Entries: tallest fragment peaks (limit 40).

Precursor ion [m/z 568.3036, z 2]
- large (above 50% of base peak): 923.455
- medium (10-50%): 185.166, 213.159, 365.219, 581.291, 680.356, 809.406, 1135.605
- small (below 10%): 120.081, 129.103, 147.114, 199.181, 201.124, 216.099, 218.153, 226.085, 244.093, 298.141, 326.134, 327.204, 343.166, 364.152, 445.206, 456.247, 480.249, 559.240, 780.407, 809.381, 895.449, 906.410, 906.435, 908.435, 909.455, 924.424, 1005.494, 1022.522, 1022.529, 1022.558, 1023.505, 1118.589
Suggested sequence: LVNEVTDFAK
How sure: 99%
Alternative assignments: none close
Error: +0.5 ppm
Bonds covered: 9 of 9
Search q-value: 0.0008
Stretches of unproven order: none
Ions assigned: y_1 147.114; y_2 218.153; y_3 365.219; y_4 480.249; y_5 581.291; y_6 680.356; y_7 809.406; y_8 923.455; y_9 1022.522; b_2 213.159; b_3 327.204; b_4 456.247; y_1-H2O 129.103; y_2-NH3 201.124; y_8-NH3 906.410; y_9-NH3 1005.494; a_2 185.166; precursor 1135.605; internal NE-CO 216.099; internal NE-H2O 226.085; internal NE 244.093; internal TDF 364.152; immonium F 120.081

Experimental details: Material from Schistosoma haematobium was analysed. Sample details: strain: Egyptian strain. The proteins had been digested by trypsin. Mass spectrometer used: TripleTOF 5600.